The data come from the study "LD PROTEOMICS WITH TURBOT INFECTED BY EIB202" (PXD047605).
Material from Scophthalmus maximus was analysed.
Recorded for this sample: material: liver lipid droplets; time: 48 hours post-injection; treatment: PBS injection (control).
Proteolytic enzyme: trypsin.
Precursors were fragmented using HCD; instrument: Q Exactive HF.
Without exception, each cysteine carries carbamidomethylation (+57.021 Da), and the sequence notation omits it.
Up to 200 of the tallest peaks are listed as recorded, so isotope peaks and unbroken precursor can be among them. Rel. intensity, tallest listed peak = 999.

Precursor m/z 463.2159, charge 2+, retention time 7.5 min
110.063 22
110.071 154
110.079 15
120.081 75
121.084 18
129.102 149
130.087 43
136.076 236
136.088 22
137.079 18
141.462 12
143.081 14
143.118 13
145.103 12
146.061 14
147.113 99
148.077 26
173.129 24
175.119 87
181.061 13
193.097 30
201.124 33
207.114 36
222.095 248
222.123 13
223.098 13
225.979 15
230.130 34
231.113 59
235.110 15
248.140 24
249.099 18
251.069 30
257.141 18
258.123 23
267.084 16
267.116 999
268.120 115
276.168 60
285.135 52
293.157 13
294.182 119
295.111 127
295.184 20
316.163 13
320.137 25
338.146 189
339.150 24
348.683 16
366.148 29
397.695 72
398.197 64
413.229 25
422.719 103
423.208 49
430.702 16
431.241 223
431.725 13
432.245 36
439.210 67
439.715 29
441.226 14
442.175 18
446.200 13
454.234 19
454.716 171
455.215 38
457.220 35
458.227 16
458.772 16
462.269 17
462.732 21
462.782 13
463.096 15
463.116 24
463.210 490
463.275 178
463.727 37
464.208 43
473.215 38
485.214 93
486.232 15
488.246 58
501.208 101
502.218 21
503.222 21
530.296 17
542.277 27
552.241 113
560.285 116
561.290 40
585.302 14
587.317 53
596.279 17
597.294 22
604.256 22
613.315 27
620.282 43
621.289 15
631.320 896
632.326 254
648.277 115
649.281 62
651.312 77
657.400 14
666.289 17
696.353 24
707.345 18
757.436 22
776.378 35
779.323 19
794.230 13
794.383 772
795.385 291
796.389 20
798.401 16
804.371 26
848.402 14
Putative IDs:
#1 MYAEHFK [secure]
Mass error: +0.9 ppm; Share of listed intensity explained: 64%; Cleavages seen: 6 of 6; Observed mass: 924.417 Da
Assignments:
* 110.071 = imm. H
* 120.081 = imm. F
* 121.084 = imm. F isotope
* 129.102 = y1-H2O
* 130.087 = y1-NH3
* 136.076 = imm. Y
* 137.079 = imm. Y isotope
* 147.113 = y1
* 207.114 = int(YA-CO)
* 235.110 = int(YA)
* 257.141 = int(HF-CO)
* 267.116 = a2
* 268.120 = a2 isotope
* 285.135 = int(HF)
* 294.182 = y2
* 295.111 = b2
* 295.184 = y2 isotope
* 316.163 = y5++
* 320.137 = int(AEH-H2O)
* 338.146 = int(AEH)
* 339.150 = int(AEH) isotope
* 366.148 = b3
* 397.695 = y6++
* 398.197 = y6++ isotope
* 413.229 = y3-H2O
* 431.241 = y3
* 432.245 = y3 isotope
* 485.214 = int(AEHF)
* 501.208 = int(YAEH)
* 542.277 = y4-H2O
* 560.285 = y4
* 561.290 = y4 isotope
* 613.315 = y5-H2O
* 631.320 = y5
* 632.326 = y5 isotope
* 776.378 = y6-H2O
* 779.323 = b6
* 794.383 = y6
* 795.385 = y6 isotope
* 796.389 = y6 2nd isotope